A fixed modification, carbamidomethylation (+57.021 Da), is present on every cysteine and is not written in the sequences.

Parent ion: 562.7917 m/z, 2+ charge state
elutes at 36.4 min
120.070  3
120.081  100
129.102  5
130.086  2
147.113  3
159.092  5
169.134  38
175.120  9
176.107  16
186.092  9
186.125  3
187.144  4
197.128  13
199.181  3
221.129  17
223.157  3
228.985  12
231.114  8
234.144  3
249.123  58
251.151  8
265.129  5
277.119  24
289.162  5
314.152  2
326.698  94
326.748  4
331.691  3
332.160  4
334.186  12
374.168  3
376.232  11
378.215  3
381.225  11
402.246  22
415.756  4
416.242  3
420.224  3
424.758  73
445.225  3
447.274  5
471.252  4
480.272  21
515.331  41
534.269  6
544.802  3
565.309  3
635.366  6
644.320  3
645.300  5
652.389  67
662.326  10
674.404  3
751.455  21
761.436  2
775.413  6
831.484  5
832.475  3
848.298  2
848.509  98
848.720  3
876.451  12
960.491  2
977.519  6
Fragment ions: {"120.081": "F immonium", "129.102": "y1-H2O", "130.086": "y1-NH3", "147.113": "y1", "159.092": "W immonium", "221.129": "a2", "231.114": "b2-H2O", "234.144": "y2", "249.123": "b2", "332.160": "b3-H2O", "420.224": "y3", "534.269": "y4", "644.320": "y5-H2O", "645.300": "y5-NH3", "662.326": "y5", "775.413": "y6", "876.451": "y7", "960.491": "y8-NH3", "977.519": "y8"}
Proposed sequence: FTTIQNWSK
Reliability: high
Other candidates: none
Mods: none | Elemental formula: C52H77N13O15 | Theoretical neutral mass: 1123.5662 Da | Intensity explained: 27% | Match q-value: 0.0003 | Observed mass: 1123.569 Da | Order not fixed by the main ion series: none

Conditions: Experimental condition: organism: Metallosphaera javensis; material: whole cells; treatment: none (host monoculture). Digest: trypsin. The peptide ions were fragmented by HCD; the mass spectrometer was Orbitrap Exploris 480.